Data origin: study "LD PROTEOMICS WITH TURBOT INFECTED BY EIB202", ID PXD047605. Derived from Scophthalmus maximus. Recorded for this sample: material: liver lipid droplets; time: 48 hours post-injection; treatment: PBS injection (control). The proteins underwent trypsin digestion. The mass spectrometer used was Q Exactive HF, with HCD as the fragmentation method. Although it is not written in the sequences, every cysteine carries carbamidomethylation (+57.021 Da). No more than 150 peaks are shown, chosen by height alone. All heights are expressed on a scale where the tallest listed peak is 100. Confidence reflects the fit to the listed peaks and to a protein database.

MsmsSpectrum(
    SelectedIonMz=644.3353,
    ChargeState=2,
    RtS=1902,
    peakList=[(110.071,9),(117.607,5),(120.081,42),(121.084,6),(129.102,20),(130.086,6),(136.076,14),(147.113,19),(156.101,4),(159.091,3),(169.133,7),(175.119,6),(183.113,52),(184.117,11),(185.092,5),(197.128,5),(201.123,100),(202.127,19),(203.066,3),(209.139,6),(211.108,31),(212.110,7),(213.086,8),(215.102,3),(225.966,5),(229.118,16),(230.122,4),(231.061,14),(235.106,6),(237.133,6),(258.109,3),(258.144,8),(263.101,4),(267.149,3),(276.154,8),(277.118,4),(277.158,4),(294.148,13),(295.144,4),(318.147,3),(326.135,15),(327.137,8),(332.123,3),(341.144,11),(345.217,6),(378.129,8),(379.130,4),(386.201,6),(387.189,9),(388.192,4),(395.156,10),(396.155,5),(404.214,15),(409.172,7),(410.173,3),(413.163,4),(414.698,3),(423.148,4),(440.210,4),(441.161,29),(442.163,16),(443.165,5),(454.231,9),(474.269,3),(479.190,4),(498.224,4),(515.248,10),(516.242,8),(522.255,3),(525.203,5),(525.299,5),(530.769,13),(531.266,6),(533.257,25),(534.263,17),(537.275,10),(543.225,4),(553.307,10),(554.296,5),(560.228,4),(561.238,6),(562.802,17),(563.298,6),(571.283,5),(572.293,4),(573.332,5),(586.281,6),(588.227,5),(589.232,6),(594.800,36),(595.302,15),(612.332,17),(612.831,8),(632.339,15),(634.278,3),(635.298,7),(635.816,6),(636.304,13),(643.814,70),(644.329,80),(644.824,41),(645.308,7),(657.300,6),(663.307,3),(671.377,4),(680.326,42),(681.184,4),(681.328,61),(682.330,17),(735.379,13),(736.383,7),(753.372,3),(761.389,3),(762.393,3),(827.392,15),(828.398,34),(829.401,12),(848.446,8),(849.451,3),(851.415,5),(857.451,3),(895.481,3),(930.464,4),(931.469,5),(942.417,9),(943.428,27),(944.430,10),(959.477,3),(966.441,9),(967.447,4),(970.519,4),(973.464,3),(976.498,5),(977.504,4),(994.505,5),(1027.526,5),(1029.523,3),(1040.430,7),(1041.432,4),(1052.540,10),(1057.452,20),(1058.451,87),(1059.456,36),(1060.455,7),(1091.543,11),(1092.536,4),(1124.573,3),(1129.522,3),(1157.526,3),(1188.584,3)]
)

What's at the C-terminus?
K = lysine.

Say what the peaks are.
[(147.113, "y1 +K"), (294.148, "y2 +M[Oxidation]"), (409.172, "y3 +D"), (522.255, "y4 +L"), (636.304, "y5 +N"), (735.379, "y6 +V"), (848.446, "y7 +L"), (976.498, "y8 +Q"), (1091.543, "y9 +D"), (1188.584, "y10 +P"), (594.800, "y10^2"), (197.128, "b2 +VP"), (440.210, "b4 +DQ"), (553.307, "b5 +L"), (994.505, "b9"), (129.102, "y1-H2O"), (130.086, "y1-NH3"), (277.118, "y2-NH3"), (959.477, "y8-NH3"), (537.275, "y9-H2O^2"), (562.802, "y10-CH4SO^2"), (586.281, "y10-NH3^2"), (169.133, "a2"), (525.299, "a5"), (612.332, "precursor-CH4SO^2"), (635.816, "precursor-NH3^2"), (644.329, "precursor^2"), (410.173, "y3 13C"), (563.298, "y10-CH4SO^2 13C"), (595.302, "y10^2 13C"), (612.831, "precursor-CH4SO^2 13C"), (644.824, "precursor^2 13C"), (736.383, "y6 13C"), (849.451, "y7 13C"), (977.504, "y8 13C")]

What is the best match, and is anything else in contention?
VPDQLVNLDM[Oxidation]K [very strong]

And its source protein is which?
Transmembrane p24 trafficking protein 10 (tmed10, A0A8D3CXZ2), residues 114 to 124 (shared; other genes: 1).